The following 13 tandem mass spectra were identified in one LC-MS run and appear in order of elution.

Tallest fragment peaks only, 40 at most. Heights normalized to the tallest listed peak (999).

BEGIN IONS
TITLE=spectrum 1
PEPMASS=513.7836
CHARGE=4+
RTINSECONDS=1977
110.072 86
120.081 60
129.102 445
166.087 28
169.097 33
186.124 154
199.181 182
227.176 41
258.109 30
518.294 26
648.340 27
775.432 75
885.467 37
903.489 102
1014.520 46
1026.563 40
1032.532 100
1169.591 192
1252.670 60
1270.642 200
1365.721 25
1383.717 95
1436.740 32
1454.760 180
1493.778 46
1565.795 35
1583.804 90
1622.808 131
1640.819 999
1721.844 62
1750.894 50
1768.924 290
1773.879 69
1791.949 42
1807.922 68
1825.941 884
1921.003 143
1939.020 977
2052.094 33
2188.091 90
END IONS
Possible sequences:
#1 ILGKGEALTHEQKERLTE	99%
Share of listed intensity explained: 84%
Backbone bonds with an ion: 13 of 17
Order not fixed by the main ion series: K13-E14, R15-E18
Peak identities:
* 110.072 = imm. H
* 186.124 = internal GK
* 199.181 = a2
* 227.176 = b2
* 258.109 = internal EQ
* 518.294 = y4
* 775.432 = y6
* 903.489 = y7
* 1014.520 = y8-H2O
* 1026.563 = precursor++
* 1032.532 = y8
* 1169.591 = y9
* 1270.642 = y10
* 1365.721 = y11-H2O
* 1383.717 = y11
* 1436.740 = y12-H2O
* 1454.760 = y12
* 1565.795 = y13-H2O
* 1583.804 = y13
* 1622.808 = y14-H2O
* 1640.819 = y14
* 1750.894 = y15-H2O
* 1768.924 = y15
* 1807.922 = y16-H2O
* 1825.941 = y16
* 1921.003 = y17-H2O
* 1939.020 = y17

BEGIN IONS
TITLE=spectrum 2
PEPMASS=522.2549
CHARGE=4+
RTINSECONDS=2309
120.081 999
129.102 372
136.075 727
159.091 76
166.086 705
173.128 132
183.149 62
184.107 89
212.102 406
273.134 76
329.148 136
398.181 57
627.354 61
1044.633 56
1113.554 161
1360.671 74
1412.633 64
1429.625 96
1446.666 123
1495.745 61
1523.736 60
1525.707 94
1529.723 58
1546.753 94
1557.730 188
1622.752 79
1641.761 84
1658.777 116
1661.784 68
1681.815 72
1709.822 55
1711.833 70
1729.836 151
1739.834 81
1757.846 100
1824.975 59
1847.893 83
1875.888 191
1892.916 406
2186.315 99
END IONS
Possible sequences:
#1 PNWGGGKKC(cam)GVC(cam)QKTVYF	90%
Share of listed intensity explained: 57%
Backbone bonds with an ion: 7 of 17
Order not fixed by the main ion series: P1-N2, G4-Q13
Peak identities:
* 120.081 = imm. F
* 136.075 = imm. Y
* 159.091 = imm. W
* 166.086 = y1
* 184.107 = a2
* 212.102 = b2
* 329.148 = y2
* 398.181 = b3
* 1429.625 = b13
* 1557.730 = b14
* 1641.761 = b15-NH3
* 1658.777 = b15
* 1739.834 = b16-H2O
* 1757.846 = b16

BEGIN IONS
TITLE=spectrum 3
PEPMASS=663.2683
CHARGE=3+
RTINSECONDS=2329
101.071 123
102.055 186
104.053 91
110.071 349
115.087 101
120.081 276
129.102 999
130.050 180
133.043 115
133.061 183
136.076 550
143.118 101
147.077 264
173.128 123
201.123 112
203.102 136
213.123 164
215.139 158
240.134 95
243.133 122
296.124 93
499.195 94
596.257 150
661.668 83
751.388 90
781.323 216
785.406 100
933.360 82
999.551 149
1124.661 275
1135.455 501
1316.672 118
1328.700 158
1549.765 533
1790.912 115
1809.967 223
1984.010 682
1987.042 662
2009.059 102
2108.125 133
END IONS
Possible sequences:
#1 C(cam)SGPPPPC(cam)PPC(cam)PPSC(cam)HPS	90%
Share of listed intensity explained: 17%
Backbone bonds with an ion: 5 of 17
Order not fixed by the main ion series: C1-P5, P7-C8, P9-C11, P12-H16, P17-S18
Peak identities:
* 110.071 = imm. H
* 133.043 = a1
* 203.102 = y2
* 499.195 = b5
* 596.257 = b6
* 781.323 = y7
* 1135.455 = y10

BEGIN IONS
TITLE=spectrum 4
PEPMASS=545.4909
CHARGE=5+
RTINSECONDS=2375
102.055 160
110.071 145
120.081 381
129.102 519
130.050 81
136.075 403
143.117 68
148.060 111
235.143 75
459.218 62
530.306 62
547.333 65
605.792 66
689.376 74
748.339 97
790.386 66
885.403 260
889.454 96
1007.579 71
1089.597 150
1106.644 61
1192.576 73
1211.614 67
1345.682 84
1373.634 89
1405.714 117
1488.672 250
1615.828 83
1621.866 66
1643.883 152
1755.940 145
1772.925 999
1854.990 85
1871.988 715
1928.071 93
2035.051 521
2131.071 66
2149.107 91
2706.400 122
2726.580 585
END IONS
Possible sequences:
#1 KKGNFNYVEFTRILKHGAKDKDD	90%
Share of listed intensity explained: 63%
Backbone bonds with an ion: 8 of 22
Order not fixed by the main ion series: G3-F5, F10-K15, G17-D23
Peak identities:
* 102.055 = imm. E
* 110.071 = imm. H
* 120.081 = imm. F
* 129.102 = b2++
* 136.075 = imm. Y
* 605.792 = b10-NH3++
* 689.376 = b6
* 748.339 = y7
* 885.403 = y8
* 1643.883 = y14
* 1772.925 = y15
* 1854.990 = y16-NH3
* 1871.988 = y16
* 2035.051 = y17
* 2131.071 = y18-H2O
* 2149.107 = y18

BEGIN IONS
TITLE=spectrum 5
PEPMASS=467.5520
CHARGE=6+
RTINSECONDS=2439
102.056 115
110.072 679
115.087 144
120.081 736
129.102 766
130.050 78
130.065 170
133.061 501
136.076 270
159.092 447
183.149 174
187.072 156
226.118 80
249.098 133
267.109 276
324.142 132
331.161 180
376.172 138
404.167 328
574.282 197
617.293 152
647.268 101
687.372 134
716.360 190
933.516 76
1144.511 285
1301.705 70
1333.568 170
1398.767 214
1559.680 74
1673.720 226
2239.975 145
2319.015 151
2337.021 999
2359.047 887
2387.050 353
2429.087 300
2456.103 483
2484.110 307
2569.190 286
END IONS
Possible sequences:
#1 (ac)-SHHWGYSKHNGPENWHKDFPIAN	99%
Share of listed intensity explained: 61%
Backbone bonds with an ion: 10 of 22
Order not fixed by the main ion series: W4-G5, Y6-E13, W15-D18, I21-A22
Peak identities:
* 102.056 = a1
* 110.072 = imm. H
* 120.081 = imm. F
* 130.050 = b1
* 133.061 = y1
* 136.076 = imm. Y
* 159.092 = imm. W
* 187.072 = y2-NH3
* 249.098 = b2-H2O
* 267.109 = b2
* 324.142 = b5++
* 376.172 = a3
* 404.167 = b3
* 647.268 = b5
* 1144.511 = b9-H2O
* 1559.680 = b13
* 1673.720 = b14
* 2239.975 = b18
* 2359.047 = a19
* 2387.050 = b19
* 2456.103 = a20
* 2484.110 = b20

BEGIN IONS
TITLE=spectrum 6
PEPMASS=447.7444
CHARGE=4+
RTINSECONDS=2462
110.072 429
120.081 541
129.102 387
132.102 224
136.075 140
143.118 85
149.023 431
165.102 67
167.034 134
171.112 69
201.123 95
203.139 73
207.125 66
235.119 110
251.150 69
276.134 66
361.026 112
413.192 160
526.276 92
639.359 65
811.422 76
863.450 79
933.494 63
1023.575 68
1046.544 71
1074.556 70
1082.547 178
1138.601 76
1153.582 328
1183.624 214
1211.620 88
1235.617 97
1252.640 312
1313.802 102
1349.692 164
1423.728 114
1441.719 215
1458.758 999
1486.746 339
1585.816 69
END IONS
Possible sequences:
#1 FQHLLGKQADNPHVAL	99%
Share of listed intensity explained: 53%
Backbone bonds with an ion: 11 of 15
Order not fixed by the main ion series: F1-Q2, G6-A9
Peak identities:
* 110.072 = imm. H
* 120.081 = imm. F
* 132.102 = y1
* 203.139 = y2
* 276.134 = b2
* 413.192 = b3
* 526.276 = b4
* 639.359 = b5
* 1023.575 = b9
* 1138.601 = b10
* 1235.617 = b11-NH3
* 1252.640 = b11
* 1349.692 = b12
* 1458.758 = a13
* 1486.746 = b13
* 1585.816 = b14

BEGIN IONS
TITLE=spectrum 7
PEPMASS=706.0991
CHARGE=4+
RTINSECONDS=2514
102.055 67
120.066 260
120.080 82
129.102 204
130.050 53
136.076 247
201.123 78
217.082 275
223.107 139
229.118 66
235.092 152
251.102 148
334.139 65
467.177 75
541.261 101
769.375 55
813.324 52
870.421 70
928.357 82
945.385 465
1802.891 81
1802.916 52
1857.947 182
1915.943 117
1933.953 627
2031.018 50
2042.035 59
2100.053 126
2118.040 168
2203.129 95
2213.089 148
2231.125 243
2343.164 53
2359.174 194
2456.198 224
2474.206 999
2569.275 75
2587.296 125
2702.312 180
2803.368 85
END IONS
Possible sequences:
#1 FSKKSC(cam)IVHRMNKDAMPSLQDLDT	90%
Share of listed intensity explained: 65%
Backbone bonds with an ion: 9 of 23
Order not fixed by the main ion series: F1-A15
Peak identities:
* 102.055 = y1-H2O
* 120.066 = y1
* 120.080 = imm. F
* 201.123 = internal SL
* 217.082 = y2-H2O
* 229.118 = internal DL
* 235.092 = y2
* 541.261 = internal PSLQD
* 870.421 = y8-H2O
* 1802.916 = b15
* 1915.943 = b16-H2O
* 1933.953 = b16
* 2031.018 = b17
* 2118.040 = b18
* 2203.129 = a19
* 2231.125 = b19
* 2359.174 = b20
* 2456.198 = b21-H2O
* 2474.206 = b21
* 2569.275 = b22-H2O
* 2587.296 = b22
* 2702.312 = b23

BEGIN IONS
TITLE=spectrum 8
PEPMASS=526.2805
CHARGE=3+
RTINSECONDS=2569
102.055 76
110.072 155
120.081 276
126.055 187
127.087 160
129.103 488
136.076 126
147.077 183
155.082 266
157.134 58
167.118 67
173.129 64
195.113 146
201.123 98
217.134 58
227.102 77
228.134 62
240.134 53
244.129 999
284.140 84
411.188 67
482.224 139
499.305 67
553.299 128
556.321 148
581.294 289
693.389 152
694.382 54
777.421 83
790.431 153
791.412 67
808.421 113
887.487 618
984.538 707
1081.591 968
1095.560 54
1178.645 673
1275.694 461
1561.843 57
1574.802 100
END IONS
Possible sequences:
#1 GPFPPPPPPHGPGIGR	90%
Share of listed intensity explained: 57%
Backbone bonds with an ion: 9 of 15
Order not fixed by the main ion series: G1-P2, P9-H10, P12-R16
Peak identities:
* 110.072 = imm. H
* 120.081 = imm. F
* 127.087 = a2
* 155.082 = b2
* 167.118 = internal PP-CO
* 195.113 = internal PP
* 228.134 = internal GIG
* 284.140 = b3-H2O
* 499.305 = y5
* 556.321 = y6
* 790.431 = y8
* 887.487 = y9
* 984.538 = y10
* 1081.591 = y11
* 1178.645 = y12
* 1275.694 = y13

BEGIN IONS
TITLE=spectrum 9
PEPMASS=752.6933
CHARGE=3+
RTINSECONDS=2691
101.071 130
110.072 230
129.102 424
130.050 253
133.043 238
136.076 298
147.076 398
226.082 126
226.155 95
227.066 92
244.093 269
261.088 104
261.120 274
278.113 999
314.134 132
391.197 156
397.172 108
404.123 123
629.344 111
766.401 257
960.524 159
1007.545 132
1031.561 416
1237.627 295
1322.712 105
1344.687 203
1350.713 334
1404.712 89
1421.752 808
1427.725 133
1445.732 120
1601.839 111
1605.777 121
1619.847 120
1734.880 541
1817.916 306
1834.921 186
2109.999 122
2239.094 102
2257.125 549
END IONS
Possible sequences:
#1 YNIPKENIQHLAPTDTC(cam)NQ	99%
Share of listed intensity explained: 66%
Backbone bonds with an ion: 9 of 18
Order not fixed by the main ion series: Y1-N2, P4-H10, P13-T14, T16-C17
Peak identities:
* 101.071 = imm. Q
* 110.072 = imm. H
* 130.050 = y1-NH3
* 133.043 = imm. C(cam)
* 136.076 = imm. Y
* 147.076 = y1
* 226.155 = internal PK
* 244.093 = y2-NH3
* 261.088 = b2-NH3
* 261.120 = y2
* 278.113 = b2
* 314.134 = internal PTD
* 391.197 = b3
* 404.123 = y3-NH3
* 1237.627 = b10
* 1322.712 = a11
* 1350.713 = b11
* 1421.752 = b12
* 1601.839 = b14-H2O
* 1619.847 = b14
* 1734.880 = b15
* 1817.916 = b16-H2O
* 2109.999 = b18

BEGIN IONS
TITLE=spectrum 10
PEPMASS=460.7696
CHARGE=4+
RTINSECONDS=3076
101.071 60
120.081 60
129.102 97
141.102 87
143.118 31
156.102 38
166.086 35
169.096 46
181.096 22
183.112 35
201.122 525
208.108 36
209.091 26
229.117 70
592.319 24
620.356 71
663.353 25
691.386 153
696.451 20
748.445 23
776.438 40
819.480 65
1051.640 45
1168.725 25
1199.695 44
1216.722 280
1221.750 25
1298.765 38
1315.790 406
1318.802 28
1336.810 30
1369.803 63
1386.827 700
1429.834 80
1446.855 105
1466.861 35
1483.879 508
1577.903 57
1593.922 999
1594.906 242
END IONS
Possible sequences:
#1 DIQPAVGRALKAGRLQF	99%
Share of listed intensity explained: 64%
Backbone bonds with an ion: 8 of 16
Order not fixed by the main ion series: D1-I2, G7-L10, A12-Q16
Peak identities:
* 101.071 = imm. Q
* 120.081 = imm. F
* 141.102 = internal PA-CO
* 166.086 = y1
* 169.096 = internal PA
* 201.122 = a2
* 229.117 = b2
* 691.386 = y6
* 819.480 = y7
* 1199.695 = y11-NH3
* 1216.722 = y11
* 1298.765 = y12-NH3
* 1315.790 = y12
* 1369.803 = y13-NH3
* 1386.827 = y13
* 1466.861 = y14-NH3
* 1483.879 = y14
* 1594.906 = y15-NH3

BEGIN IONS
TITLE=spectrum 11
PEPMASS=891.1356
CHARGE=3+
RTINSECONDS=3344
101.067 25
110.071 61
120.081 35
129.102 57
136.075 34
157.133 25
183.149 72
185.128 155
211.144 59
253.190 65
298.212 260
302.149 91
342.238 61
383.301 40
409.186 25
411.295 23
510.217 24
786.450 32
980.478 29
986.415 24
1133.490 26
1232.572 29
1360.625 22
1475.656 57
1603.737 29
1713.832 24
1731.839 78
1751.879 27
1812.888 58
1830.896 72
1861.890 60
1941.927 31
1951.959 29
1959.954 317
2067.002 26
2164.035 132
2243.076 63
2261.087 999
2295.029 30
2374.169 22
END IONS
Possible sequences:
#1 LALLPPDAEGPHGQFVQDKKVEPW	90%
Share of listed intensity explained: 65%
Backbone bonds with an ion: 9 of 23
Order not fixed by the main ion series: L1-A2, A8-E9, G10-D18, K19-E22, P23-W24
Peak identities:
* 110.071 = imm. H
* 120.081 = imm. F
* 157.133 = a2
* 183.149 = internal LP-CO
* 185.128 = b2
* 211.144 = internal LP
* 298.212 = b3
* 302.149 = y2
* 383.301 = a4
* 411.295 = b4
* 510.217 = internal PPDAE
* 786.450 = y6
* 1751.879 = y15
* 1951.959 = y17
* 2067.002 = y18
* 2164.035 = y19
* 2243.076 = y20-H2O
* 2261.087 = y20
* 2374.169 = y21

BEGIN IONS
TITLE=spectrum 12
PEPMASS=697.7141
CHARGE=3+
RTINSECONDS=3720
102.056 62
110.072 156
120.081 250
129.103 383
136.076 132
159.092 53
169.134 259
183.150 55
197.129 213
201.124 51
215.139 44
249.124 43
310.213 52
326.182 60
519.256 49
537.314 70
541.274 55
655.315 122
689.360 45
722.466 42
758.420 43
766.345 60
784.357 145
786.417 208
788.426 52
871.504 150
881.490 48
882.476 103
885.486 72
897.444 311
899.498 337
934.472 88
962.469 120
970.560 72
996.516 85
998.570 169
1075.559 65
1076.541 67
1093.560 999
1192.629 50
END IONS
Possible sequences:
#1 FEKNPLGLVPVLENSQGHL	99%
Share of listed intensity explained: 76%
Backbone bonds with an ion: 10 of 18
Order not fixed by the main ion series: F1-N4, P5-G7, S15-Q16, G17-L19
Peak identities:
* 102.056 = imm. E
* 110.072 = imm. H
* 120.081 = imm. F
* 169.134 = internal VP-CO
* 197.129 = internal VP
* 249.124 = a2
* 310.213 = internal LVP
* 326.182 = y3
* 519.256 = b4
* 541.274 = y5
* 655.315 = y6
* 758.420 = a7
* 766.345 = y7-H2O
* 784.357 = y7
* 786.417 = b7
* 871.504 = a8
* 881.490 = b8-H2O
* 882.476 = b8-NH3
* 897.444 = y8
* 899.498 = b8
* 996.516 = y9
* 998.570 = b9
* 1075.559 = y10-H2O
* 1076.541 = y10-NH3
* 1093.560 = y10
* 1192.629 = y11

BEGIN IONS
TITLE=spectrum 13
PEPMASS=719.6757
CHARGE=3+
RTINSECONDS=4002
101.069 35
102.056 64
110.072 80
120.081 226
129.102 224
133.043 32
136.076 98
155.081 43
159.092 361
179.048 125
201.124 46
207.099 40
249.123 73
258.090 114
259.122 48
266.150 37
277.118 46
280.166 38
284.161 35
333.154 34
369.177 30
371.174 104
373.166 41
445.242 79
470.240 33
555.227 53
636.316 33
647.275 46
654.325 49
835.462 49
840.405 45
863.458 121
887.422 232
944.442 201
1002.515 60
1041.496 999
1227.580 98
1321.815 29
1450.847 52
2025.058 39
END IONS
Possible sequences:
#1 FEPC(cam)LPSVWPGPC(cam)RPVVC(cam)	90%
Share of listed intensity explained: 69%
Backbone bonds with an ion: 6 of 17
Order not fixed by the main ion series: F1-E2, P3-V8, P12-V17
Peak identities:
* 102.056 = imm. E
* 120.081 = imm. F
* 133.043 = imm. C(cam)
* 155.081 = internal PG
* 159.092 = imm. W
* 179.048 = y1
* 249.123 = a2
* 258.090 = internal PC(cam)
* 266.150 = internal PSV-H2O
* 277.118 = b2
* 284.161 = internal PSV
* 371.174 = internal PC(cam)L
* 470.240 = internal PSVW
* 654.325 = internal PC(cam)LPSV
* 887.422 = y7
* 944.442 = y8
* 1041.496 = y9
* 1227.580 = y10

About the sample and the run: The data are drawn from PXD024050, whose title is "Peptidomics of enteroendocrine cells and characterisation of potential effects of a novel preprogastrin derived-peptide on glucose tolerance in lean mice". Sample: Mus musculus. FACS-sorted cells or tissue homogenised in 6 M guanidine HCl, 80% acetonitrile precipitation, HLB µElution SPE, reduction and alkylation; nano-flow LC-MS/MS on Q Exactive Plus, data-dependent acquisition, PEAKS identification. The peptides under study were measured in the absence of a protease digestion step.